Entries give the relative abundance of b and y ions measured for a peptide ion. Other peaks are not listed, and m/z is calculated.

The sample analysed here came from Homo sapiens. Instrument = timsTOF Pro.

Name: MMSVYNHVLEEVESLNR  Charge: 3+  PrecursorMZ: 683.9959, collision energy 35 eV
<peaks>
662.846 100 "y_11++"
801.400 89 "y_13++"
959.970 61 "y_16++"
846.432 47 "y_7"
1187.627 42 "y_10"
618.321 41 "y_5"
717.389 39 "y_6"
863.354 36 "b_7"
489.278 34 "y_4"
894.450 28 "y_15++"
538.257 12 "b_9++"
</peaks>

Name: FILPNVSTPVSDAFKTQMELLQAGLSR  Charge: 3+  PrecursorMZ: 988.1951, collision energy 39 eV
<peaks>
503.294 100 "y_5"
261.160 95 "b_2"
684.408 94 "b_6"
986.563 88 "y_9"
737.906 87 "y_13++"
1246.644 85 "y_23++"
1189.623 79 "y_22++"
1295.171 78 "y_24++"
1046.049 76 "y_19++"
1096.573 69 "y_20++"
432.257 63 "y_4"
857.520 62 "y_8"
374.244 58 "b_3"
631.352 52 "y_6"
471.297 50 "b_4"
744.436 45 "y_7"
1346.710 43 "y_12"
1140.089 36 "y_21++"
771.440 22 "b_7"
1245.662 8 "y_11"
1270.668 8 "b_12"
</peaks>

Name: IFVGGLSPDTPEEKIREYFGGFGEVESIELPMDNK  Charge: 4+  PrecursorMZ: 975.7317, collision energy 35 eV
<peaks>
480.247 100 "y_8++"
717.360 91 "y_6"
261.160 79 "b_2"
846.403 65 "y_7"
1363.179 60 "b_25++"
702.340 58 "y_12++"
959.487 56 "y_8"
637.818 55 "y_11++"
1175.561 53 "y_10"
604.276 51 "y_5"
507.223 45 "y_4"
674.387 45 "b_7"
1046.519 42 "y_9"
1118.568 42 "b_20++"
587.355 40 "b_6"
588.284 24 "y_10++"
1215.586 7 "y_21++"
1527.758 7 "b_28++"
</peaks>

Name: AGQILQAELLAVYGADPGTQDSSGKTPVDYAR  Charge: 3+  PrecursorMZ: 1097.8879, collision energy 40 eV
<peaks>
1093.564 100 "y_10"
932.937 80 "y_18++"
924.515 76 "b_9"
682.388 74 "b_7"
1042.980 65 "y_20++"
961.448 63 "y_19++"
1341.156 61 "y_26++"
839.905 58 "y_16++"
1184.574 53 "y_23++"
1092.514 43 "y_21++"
1128.032 37 "y_22++"
483.293 34 "b_5"
1518.270 7 "y_29++"
</peaks>

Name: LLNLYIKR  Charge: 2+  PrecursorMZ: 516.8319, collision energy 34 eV
<peaks>
806.488 100 "y_6"
303.214 99 "y_2"
579.361 68 "y_4"
341.218 53 "b_3"
692.445 52 "y_5"
919.572 49 "y_7"
</peaks>

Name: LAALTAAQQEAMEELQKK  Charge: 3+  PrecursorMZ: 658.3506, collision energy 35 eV
<peaks>
716.859 100 "y_12++"
256.166 99 "b_3"
752.377 91 "y_13++"
859.443 82 "y_15++"
516.350 81 "y_4"
894.962 72 "y_16++"
612.372 50 "b_7"
802.901 50 "y_14++"
905.476 50 "y_7"
976.513 50 "y_8"
</peaks>

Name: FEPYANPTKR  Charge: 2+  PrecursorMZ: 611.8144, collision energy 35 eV
<peaks>
686.394 100 "y_6"
819.367 80 "b_7"
946.510 60 "y_8"
615.357 59 "y_5"
1075.553 58 "y_9"
849.458 38 "y_7"
501.314 27 "y_4"
</peaks>

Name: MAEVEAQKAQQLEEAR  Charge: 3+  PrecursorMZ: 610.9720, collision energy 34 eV
<peaks>
850.434 100 "y_15++"
536.791 86 "y_9++"
636.339 76 "y_11++"
750.394 60 "y_13++"
700.860 58 "y_12++"
944.480 57 "y_8"
332.127 56 "b_3"
617.325 54 "y_5"
1072.575 50 "y_9"
873.442 47 "y_7"
504.241 35 "y_4"
745.384 7 "y_6"
</peaks>

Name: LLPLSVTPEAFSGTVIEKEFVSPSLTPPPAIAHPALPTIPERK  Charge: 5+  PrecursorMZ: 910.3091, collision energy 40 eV
<peaks>
805.972 100 "y_15++"
324.228 75 "b_3"
840.494 75 "y_7"
561.338 68 "y_10++"
623.413 58 "b_6"
950.556 58 "b_9"
903.025 58 "y_17++"
953.578 54 "y_8"
724.460 52 "b_7"
854.499 52 "y_16++"
1053.607 52 "y_20++"
1102.134 52 "y_21++"
1442.848 40 "y_13"
524.344 31 "b_5"
</peaks>